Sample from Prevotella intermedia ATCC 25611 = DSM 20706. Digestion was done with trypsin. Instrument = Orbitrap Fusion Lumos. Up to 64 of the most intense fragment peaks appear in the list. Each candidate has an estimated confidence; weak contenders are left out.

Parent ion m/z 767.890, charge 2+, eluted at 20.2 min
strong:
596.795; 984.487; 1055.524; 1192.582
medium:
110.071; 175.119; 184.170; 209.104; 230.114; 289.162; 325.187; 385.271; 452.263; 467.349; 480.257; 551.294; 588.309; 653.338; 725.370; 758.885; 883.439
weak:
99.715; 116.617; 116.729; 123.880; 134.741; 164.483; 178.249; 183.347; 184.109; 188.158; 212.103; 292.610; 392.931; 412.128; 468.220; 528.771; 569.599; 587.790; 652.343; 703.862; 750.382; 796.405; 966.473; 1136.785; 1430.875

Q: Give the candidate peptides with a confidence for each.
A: GATIHATSAHGLENR, confident

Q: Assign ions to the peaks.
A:
110.071 → immonium H
175.119 → y1
209.104 → HA internal
212.103 → b3-H2O
230.114 → b3
289.162 → y2
325.187 → b4-H2O
452.263 → a5
480.257 → b5
551.294 → b6
587.790 → y11-H2O(2+)
588.309 → y5
596.795 → y11(2+)
652.343 → b7
653.338 → y12(2+)
703.862 → y13(2+)
725.370 → y6
758.885 → precursor-H2O(2+)
796.405 → y7
883.439 → y8
966.473 → y9-H2O
984.487 → y9
1055.524 → y10
1192.582 → y11